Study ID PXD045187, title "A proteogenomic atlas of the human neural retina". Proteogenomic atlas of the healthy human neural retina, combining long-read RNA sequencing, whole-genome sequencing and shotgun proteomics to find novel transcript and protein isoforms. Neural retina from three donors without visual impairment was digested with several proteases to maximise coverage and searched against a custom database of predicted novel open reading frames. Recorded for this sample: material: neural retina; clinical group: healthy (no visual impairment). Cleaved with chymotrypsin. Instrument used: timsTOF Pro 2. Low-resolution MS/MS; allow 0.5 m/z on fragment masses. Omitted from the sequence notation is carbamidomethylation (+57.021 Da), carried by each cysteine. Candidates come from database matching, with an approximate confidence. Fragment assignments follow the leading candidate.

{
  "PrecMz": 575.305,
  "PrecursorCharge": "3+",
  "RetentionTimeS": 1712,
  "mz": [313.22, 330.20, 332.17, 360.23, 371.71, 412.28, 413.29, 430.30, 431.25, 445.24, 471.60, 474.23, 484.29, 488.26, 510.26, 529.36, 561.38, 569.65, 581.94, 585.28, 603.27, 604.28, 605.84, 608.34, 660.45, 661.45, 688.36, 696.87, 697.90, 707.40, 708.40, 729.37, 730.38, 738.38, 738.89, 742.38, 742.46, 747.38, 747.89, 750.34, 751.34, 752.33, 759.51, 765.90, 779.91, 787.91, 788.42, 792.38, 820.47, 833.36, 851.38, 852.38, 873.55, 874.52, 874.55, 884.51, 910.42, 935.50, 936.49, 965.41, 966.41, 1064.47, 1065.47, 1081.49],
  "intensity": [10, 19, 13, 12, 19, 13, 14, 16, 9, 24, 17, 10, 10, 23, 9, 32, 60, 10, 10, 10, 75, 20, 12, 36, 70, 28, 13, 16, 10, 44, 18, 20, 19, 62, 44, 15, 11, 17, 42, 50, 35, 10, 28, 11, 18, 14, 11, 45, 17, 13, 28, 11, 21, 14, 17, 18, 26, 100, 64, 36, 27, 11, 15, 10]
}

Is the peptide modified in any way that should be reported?
The answer is no.

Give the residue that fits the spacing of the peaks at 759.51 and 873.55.
Measured gap 114.04 versus residue mass 114.04: a match to asparagine (N).

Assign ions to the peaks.
332.17 -> y3 +TVL, 561.38 -> y5 +KT, 660.45 -> y6 +V, 759.51 -> y7 +V, 873.55 -> y8 +N, 488.26 -> b5, 603.27 -> b6 +D, 750.34 -> b7 +F, 851.38 -> b8 +T, 965.41 -> b9 +N, 1064.47 -> b10 +V, 696.87 -> b13^2 +VKT, 747.38 -> b14^2 +T, 742.46 -> y7-NH3, 585.28 -> b6-H2O, 833.36 -> b8-H2O, 474.23 -> b9-H2O^2, 738.38 -> b14-H2O^2, 569.65 -> p-H2O^3, 604.28 -> b6 13C, 661.45 -> y6 13C, 852.38 -> b8 13C, 874.52 -> y8 13C, 966.41 -> b9 13C

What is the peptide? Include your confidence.
1. KAAGCDFTNVVKTTVL, secure

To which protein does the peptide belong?
2-iminobutanoate/2-iminopropanoate deaminase (RIDA, P52758), residues 67 to 82.